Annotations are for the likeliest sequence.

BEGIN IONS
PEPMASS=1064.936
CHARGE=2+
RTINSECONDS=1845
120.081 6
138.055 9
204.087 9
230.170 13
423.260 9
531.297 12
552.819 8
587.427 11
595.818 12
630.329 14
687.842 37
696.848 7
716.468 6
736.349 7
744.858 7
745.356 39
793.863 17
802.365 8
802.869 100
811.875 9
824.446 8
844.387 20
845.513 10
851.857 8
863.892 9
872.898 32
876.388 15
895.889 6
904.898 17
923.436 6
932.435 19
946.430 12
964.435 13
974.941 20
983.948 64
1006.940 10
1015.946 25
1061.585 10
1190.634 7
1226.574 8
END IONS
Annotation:
imm(F) 120.081
intact tag 230.170
b1 587.427
b7-H3PO4++ 630.329
b8-H3PO4++ 687.842
b2 716.468
b9-H3PO4++ 745.356
b10-H3PO4++ 802.869
b3 845.513
b10++ 851.857
b11-H3PO4++ 876.388
b12-H3PO4++ 904.898
parent-H3PO4++ 1015.946
b5 1061.585
b6 1190.634
What it could be: {"(tmt)-K(tmt)EESEES(ph)DDDM(ox)GFG": 0.99}
Modified residues: a TMT 6/10/11-plex tag on the N-terminus, a TMT 6/10/11-plex tag on K1, phosphorylation on S7 and oxidation on M11; Formula: C78[13C]8H132N17[15N]2O39PS; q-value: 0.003; Measured neutral mass: 2127.857 Da; Residues the ladder does not order: S4-E5, S7-D10, M11-G14

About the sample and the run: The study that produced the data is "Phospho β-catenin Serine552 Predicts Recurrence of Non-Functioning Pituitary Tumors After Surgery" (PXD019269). The biological source of the sample is Homo sapiens. The sample: material: pituitary tumour tissue; clinical group: non-functioning pituitary tumour; extract: TiO2 phosphopeptide enrichment; tmt channels: non-invasive/non-recurrent (126), invasive (127, 129), recurrent (130); fraction: bRPLC fraction 8. Enzyme: trypsin. Run on LTQ Orbitrap, fragmented with HCD.